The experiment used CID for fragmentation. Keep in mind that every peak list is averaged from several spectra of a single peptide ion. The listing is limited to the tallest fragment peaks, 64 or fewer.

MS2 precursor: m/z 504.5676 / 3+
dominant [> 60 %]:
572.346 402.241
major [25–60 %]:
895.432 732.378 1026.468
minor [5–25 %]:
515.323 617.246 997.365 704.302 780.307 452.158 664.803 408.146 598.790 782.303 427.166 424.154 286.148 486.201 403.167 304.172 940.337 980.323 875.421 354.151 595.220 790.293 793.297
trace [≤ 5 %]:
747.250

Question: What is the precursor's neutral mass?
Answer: In daltons, 1510.681, from (m/z − 1.00728) × 3.

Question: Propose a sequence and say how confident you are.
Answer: {"NAYHMYC(cam)GIVQR": 0.99}

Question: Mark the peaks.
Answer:
402.24  y3
515.32  y4
572.35  y5
732.38  y6
895.43  y7
1026.47  y8
486.20  b4
617.25  b5
780.31  b6
940.34  b7
997.37  b8
286.15  y2-NH3
980.32  b8-NH3
595.22  internal YHMY

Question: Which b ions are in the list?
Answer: b4, b5, b6, b7 and b8.

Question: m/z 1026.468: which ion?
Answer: The signal at m/z 1026.468 corresponds to y8, namely the last 8 residues (MYCGIVQR), charge 1+.